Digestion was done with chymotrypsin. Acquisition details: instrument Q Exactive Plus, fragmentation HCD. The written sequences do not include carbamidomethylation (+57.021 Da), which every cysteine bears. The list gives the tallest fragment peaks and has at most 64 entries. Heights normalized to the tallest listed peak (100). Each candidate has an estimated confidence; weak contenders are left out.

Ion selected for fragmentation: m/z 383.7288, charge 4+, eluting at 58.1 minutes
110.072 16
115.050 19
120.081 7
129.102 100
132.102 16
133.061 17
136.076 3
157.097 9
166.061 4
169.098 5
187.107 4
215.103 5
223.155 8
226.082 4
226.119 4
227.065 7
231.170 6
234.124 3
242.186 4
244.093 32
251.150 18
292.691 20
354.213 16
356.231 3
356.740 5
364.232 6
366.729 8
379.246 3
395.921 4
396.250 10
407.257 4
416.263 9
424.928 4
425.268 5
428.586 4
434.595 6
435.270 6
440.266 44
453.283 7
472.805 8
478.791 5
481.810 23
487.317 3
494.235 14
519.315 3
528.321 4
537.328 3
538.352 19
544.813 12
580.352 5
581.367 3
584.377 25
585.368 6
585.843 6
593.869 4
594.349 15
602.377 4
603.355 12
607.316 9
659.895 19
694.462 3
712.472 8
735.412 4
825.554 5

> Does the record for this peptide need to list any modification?
Nope.

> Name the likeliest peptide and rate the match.
1. GGVDQIHIKPGAKVL, probability 0.99

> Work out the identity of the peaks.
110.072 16 immonium H
115.050 19 b2
120.081 7 ?
129.102 100 ?
132.102 16 y1
133.061 17 ?
136.076 3 ?
157.097 9 ?
166.061 4 ?
169.098 5 ?
187.107 4 ?
215.103 5 ?
223.155 8 ?
226.082 4 ?
226.119 4 internal PGA
227.065 7 ?
231.170 6 y2
234.124 3 ?
242.186 4 ?
244.093 32 ?
251.150 18 ?
292.691 20 y6++
354.213 16 internal KPGA
356.231 3 internal GAKV
356.740 5 y7++
364.232 6 internal IHI
366.729 8 ?
379.246 3 internal HIK
395.921 4 ?
396.250 10 ?
407.257 4 ?
416.263 9 ?
424.928 4 ?
425.268 5 ?
428.586 4 ?
434.595 6 ?
435.270 6 ?
440.266 44 y12+++
453.283 7 internal PGAKV
472.805 8 ?
478.791 5 ?
481.810 23 y9++
487.317 3 ?
494.235 14 internal DQIH
519.315 3 ?
528.321 4 ?
537.328 3 ?
538.352 19 y10++
544.813 12 ?
580.352 5 ?
581.367 3 ?
584.377 25 y6
585.368 6 ?
585.843 6 ?
593.869 4 y11-NH3++
594.349 15 ?
602.377 4 y11++
603.355 12 ?
607.316 9 ?
659.895 19 y12++
694.462 3 ?
712.472 8 y7
735.412 4 ?
825.554 5 y8